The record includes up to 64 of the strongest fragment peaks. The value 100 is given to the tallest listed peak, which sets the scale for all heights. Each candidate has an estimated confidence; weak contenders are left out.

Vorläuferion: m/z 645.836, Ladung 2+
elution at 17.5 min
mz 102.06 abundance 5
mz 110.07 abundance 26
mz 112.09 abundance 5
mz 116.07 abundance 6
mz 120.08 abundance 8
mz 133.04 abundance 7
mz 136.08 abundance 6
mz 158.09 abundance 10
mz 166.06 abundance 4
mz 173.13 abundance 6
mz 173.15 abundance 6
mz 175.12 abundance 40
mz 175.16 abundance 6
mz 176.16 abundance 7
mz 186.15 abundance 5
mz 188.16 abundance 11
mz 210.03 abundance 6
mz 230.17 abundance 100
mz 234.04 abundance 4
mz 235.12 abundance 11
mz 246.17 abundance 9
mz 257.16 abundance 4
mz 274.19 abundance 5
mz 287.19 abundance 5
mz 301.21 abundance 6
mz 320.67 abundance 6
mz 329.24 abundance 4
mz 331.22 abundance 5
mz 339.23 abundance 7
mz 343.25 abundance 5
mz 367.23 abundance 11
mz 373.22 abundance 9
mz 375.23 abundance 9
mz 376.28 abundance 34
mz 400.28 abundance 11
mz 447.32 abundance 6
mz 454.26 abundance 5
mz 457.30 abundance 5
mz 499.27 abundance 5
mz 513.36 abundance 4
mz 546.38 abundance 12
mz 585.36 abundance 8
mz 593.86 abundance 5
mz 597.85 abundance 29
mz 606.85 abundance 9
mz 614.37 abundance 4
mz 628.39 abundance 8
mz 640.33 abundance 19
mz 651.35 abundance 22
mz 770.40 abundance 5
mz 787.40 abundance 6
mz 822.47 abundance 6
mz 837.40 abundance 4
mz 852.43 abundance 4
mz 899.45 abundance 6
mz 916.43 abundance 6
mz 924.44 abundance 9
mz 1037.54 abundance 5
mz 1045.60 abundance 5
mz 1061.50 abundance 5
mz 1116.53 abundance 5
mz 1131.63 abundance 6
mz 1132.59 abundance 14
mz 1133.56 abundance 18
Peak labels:
y1	175.12
y2	274.19
y3	375.23
y5	651.35
y7	837.40
y8	924.44
b1	367.23
b2	454.26
b4	640.33
b4²⁺	320.67
b6	916.43
y1-NH3	158.09
y2-NH3	257.16
a1	339.23
immonium E	102.06
immonium H	110.07
immonium R-NH3	112.09
immonium F	120.08
intact tag	230.17
Likeliest peptide: [TMT6plex]-HSADFETVR (prob. 0.99)
Modifications: a TMT 6/10/11-plex tag on the N-terminus
Calculated monoisotopic mass: 1289.6567 Da
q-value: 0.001
Measured neutral mass: 1289.657 Da
Cleavage: one end was not made by the enzyme

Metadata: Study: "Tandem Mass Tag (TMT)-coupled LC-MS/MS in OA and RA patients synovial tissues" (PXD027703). Sample: Homo sapiens. Experimental condition: run type: fraction series; material: synovial tissue; mixed groups: rheumatoid arthritis pools and osteoarthritis pools; extract: high pH reversed-phase peptide fraction. Protease: trypsin. Spectra from Q Exactive, fragmentation method HCD.